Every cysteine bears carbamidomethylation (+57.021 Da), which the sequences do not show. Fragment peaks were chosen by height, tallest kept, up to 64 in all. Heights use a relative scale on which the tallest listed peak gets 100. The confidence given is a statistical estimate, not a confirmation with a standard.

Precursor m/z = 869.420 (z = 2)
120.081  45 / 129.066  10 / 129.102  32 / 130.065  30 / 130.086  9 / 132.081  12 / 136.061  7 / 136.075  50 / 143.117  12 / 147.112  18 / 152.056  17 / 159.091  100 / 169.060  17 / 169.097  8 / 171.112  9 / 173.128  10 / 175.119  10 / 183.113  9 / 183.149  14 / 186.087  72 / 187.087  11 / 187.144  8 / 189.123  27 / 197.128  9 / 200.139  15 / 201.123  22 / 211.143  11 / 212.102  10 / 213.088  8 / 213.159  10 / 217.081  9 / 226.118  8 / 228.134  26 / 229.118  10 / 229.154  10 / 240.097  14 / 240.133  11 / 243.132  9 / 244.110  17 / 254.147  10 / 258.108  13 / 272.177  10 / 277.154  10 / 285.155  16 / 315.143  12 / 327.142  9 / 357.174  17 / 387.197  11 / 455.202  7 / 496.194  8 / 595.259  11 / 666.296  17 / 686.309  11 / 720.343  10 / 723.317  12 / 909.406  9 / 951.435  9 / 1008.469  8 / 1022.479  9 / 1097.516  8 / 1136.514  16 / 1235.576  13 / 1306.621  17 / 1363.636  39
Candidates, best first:
1. GQVQEVGWHDVAGWLG, 0.99
Modifications: none; Molecular formula: C79H112N22O23; Calculated mass: 1736.8271 Da; Intensity explained: 39%; Backbone bonds with an ion: 8 of 15; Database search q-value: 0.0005; Species: Mus musculus; Precursor neutral mass: 1736.825 Da; Termini: one end was not made by the enzyme
Fragment annotation:
  189.123 y2
  1097.516 y10
  186.087 b2
  285.155 b3
  1136.514 b10
  1235.576 b11
  1306.621 b12
  1363.636 b13
  171.112 y2-H2O
  1022.479 y9-H2O
  169.060 b2-NH3
  228.134 internal VAG
  315.143 internal AGW
  357.174 internal VQE
  496.194 internal GWHD
  159.091 immonium W

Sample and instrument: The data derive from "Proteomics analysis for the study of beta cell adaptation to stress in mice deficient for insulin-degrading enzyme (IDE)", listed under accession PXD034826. The analysed material came from Mus musculus. Experimental condition: strain: NOD; material: pancreatic islets. Digested with trypsin. Instrument: timsTOF. Processing: isotope clusters collapsed and converted to charge 1; other peaks left as measured.